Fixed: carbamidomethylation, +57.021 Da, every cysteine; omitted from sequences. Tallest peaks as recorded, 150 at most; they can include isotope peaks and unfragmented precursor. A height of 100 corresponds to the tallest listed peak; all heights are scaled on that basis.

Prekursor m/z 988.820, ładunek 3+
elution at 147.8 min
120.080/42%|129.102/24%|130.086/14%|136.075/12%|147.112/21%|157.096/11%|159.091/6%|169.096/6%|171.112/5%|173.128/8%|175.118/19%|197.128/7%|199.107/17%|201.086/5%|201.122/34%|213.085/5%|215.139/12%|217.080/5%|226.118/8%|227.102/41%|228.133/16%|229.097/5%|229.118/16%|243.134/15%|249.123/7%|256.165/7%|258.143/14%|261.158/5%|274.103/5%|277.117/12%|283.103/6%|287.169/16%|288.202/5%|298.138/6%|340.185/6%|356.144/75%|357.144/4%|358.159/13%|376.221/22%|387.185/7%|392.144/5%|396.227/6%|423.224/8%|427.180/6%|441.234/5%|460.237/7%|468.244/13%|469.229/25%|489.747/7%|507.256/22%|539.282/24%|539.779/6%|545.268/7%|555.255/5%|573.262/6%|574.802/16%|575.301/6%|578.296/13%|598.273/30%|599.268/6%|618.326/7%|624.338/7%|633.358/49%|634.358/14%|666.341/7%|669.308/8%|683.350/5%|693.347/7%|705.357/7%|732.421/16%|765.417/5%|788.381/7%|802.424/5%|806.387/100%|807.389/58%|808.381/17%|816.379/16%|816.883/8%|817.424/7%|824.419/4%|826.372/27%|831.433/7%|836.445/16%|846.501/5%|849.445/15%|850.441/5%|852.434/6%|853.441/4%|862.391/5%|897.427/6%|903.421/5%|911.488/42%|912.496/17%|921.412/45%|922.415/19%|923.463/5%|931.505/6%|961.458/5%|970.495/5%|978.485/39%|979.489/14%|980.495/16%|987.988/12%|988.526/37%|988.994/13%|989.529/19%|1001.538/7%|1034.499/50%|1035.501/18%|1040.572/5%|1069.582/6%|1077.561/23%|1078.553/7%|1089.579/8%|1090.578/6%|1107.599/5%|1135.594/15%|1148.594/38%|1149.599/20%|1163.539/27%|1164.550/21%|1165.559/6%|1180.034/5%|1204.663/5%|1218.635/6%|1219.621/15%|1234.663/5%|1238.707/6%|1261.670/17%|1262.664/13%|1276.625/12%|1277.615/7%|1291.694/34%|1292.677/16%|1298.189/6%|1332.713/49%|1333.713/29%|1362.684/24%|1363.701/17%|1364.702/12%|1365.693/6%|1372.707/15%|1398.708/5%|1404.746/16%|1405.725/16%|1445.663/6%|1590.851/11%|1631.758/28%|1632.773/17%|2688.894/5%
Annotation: y1-18 = 129.102, y1-17 = 130.086, y1 = 147.112, b3 = 226.118, internal ALA = 256.165, y2-17 = 258.143, internal APE = 298.138, internal PEL = 340.185, internal PEE = 356.144, internal PEE isotope = 357.144, internal ELD = 358.159, y3 = 376.221, internal APEE = 427.180, internal PELQ = 468.244, internal PEEL = 469.229, y4 = 507.256, y10-18(2+) = 573.262, y5 = 578.296, internal PEELE = 598.273, b7 = 693.347, y7-18 = 788.381, y7 = 806.387, y7 isotope = 807.389, y14(2+) = 816.379, y14(2+) isotope = 816.883, b9-18 = 831.433, b9 = 849.445, y8 = 921.412, y8 isotope = 922.415, b10-17 = 961.458, b10 = 978.485, b10 isotope = 979.489, b10 2nd isotope = 980.495, y9 = 1034.499, y9 isotope = 1035.501, b11 = 1077.561, b12 = 1148.594, b12 isotope = 1149.599, y10 = 1163.539, y10 isotope = 1164.550, y10 2nd isotope = 1165.559, b13 = 1261.670, b13 isotope = 1262.664, y11 = 1276.625, b14 = 1332.713, b14 isotope = 1333.713, y14 = 1631.758, y14 isotope = 1632.773
Candidate sequences:
1. GPAPELQGVEVALAPEELELDPMAMTQK selected as M+1, 0.90
Modifications: none | Backbone bonds with an ion: 17 of 27 | From protein: Splicing factor 3B subunit 2 (SF3B2, Q13435) | Species: Homo sapiens | Measured neutral mass: 2963.438 Da (M+1 peak) | Residues whose order the peaks leave open: G1-A3, P4-Q7, G8-V9, P15-E17, P22-M23, T26-Q27

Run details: Species: Homo sapiens. Conditions of this sample: run type: fraction series; strain: HEK293; material: cells; dose: 1 mg peptide; fraction: 01. The protease used was trypsin. The data were collected using HCD fragmentation.